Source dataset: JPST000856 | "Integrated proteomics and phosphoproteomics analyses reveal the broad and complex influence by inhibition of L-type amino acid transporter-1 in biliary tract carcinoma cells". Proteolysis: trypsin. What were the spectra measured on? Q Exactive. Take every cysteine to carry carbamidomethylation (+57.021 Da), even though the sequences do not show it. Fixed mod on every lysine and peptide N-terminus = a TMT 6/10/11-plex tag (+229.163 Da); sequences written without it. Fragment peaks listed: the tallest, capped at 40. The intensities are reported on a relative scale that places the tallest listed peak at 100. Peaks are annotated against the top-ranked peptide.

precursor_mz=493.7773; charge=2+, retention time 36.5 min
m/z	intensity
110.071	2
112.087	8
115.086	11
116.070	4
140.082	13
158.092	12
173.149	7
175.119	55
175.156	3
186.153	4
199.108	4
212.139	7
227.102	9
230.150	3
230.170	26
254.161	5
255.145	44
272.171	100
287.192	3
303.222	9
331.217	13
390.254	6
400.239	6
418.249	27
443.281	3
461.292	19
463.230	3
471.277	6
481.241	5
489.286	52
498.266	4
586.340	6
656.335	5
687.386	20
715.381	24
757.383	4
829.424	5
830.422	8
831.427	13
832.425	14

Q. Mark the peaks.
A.
175.119: y1 +R
272.171: y2 +P
498.266: y4 +PE
656.335: y6 +SA
331.217: b1 +T
418.249: b2 +S
489.286: b3 +A
586.340: b4 +P
715.381: b5 +E
158.092: y1-NH3
254.161: y2-H2O
255.145: y2-NH3
481.241: y4-NH3
400.239: b2-H2O
471.277: b3-H2O
303.222: a1
390.254: a2
461.292: a3
687.386: a5
199.108: int. PE-CO
227.102: int. PE
112.087: R-NH3 immonium
230.170: intact tag

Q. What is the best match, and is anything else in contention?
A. TSAPEPR
Probability: 99%

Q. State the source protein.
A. Serine/threonine-protein phosphatase 4 regulatory subunit 2 (PPP4R2, Q9NY27), residues 62 to 68.